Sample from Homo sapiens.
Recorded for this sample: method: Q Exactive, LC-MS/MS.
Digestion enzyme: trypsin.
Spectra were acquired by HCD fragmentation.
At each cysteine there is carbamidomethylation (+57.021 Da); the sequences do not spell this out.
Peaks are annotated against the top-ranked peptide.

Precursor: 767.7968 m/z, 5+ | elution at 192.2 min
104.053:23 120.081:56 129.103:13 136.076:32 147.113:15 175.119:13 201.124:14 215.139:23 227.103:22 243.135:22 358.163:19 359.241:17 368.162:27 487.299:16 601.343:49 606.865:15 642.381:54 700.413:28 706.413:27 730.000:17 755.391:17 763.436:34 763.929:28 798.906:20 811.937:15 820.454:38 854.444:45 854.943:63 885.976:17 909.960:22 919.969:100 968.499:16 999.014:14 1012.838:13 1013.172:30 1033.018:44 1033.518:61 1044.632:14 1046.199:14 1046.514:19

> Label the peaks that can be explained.
y1 (175.119), y3 (359.241), y4 (487.299), y5 (601.343), y6 (700.413), y11++ (606.865), y12++ (642.381), y13++ (706.413), y14++ (763.436), y15++ (820.454), y16++ (885.976), y18++ (999.014), b2 (243.135), b3 (358.163), b12++ (755.391), b13++ (798.906), b15++ (919.969), b16++ (968.499), b17++ (1033.018), b26+++ (1012.838), y15-NH3++ (811.937), a2 (215.139), SL internal (201.124), EP internal (227.103), immonium M (104.053), immonium F (120.081), b26+++ iso1 (1013.172), b17++ iso1 (1033.518)

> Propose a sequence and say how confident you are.
LEDLEVIQHRFESLEPEMNNQASRVAVVNQIAR
Confidence in the match: firm, 99%

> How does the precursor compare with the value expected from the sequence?
Since the calculated m/z is 767.7969, the error works out to -0.2 ppm.

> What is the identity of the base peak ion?
m/z 919.969 is labelled b15++, which refers to the first 15 residues (LEDLEVIQHRFESLE), charge 2+.